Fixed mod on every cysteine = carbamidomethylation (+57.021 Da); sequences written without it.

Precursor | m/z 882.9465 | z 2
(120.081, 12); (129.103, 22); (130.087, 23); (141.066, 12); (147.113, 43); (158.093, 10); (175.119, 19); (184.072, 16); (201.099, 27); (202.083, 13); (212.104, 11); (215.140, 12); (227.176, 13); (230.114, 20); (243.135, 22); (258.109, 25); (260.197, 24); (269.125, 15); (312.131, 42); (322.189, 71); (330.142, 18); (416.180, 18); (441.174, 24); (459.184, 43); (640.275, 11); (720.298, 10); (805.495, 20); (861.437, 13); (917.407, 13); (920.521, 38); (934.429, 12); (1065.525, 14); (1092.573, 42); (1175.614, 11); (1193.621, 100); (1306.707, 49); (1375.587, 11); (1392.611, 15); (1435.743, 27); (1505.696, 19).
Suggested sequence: (carb)-GTQEITGDDRFELIK [0.99]
PTMs: carbamylation on the N-terminus; Molecular formula: C75H121N21O28; Theoretical neutral mass: 1763.8690 Da; Precursor error: +5.4 ppm; Cleavages seen: 10 of 14; Source protein: Titin (TTN, Q8WZ42); Residues: 12802-12816; Taxon: Homo sapiens
Fragment assignments:
(120.081, 12) = immonium F; (129.103, 22) = y1-H2O; (130.087, 23) = y1-NH3; (141.066, 12) = ?; (147.113, 43) = y1; (158.093, 10) = ?; (175.119, 19) = ?; (184.072, 16) = b2-H2O; (201.099, 27) = ?; (202.083, 13) = b2; (212.104, 11) = int. TQ-H2O; (215.140, 12) = int. IT; (227.176, 13) = int. LI; (230.114, 20) = int. TQ; (243.135, 22) = int. EI; (258.109, 25) = int. QE; (260.197, 24) = y2; (269.125, 15) = ?; (312.131, 42) = b3-H2O; (322.189, 71) = ?; (330.142, 18) = b3; (416.180, 18) = ?; (441.174, 24) = b4-H2O; (459.184, 43) = b4; (640.275, 11) = ?; (720.298, 10) = ?; (805.495, 20) = y6; (861.437, 13) = ?; (917.407, 13) = ?; (920.521, 38) = y7; (934.429, 12) = ?; (1065.525, 14) = ?; (1092.573, 42) = y9; (1175.614, 11) = y10-H2O; (1193.621, 100) = y10; (1306.707, 49) = y11; (1375.587, 11) = b12-NH3; (1392.611, 15) = b12; (1435.743, 27) = y12; (1505.696, 19) = b13.

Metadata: The sample was taken from Homo sapiens. The peptides result from digestion with trypsin. Fragment ions were generated by HCD.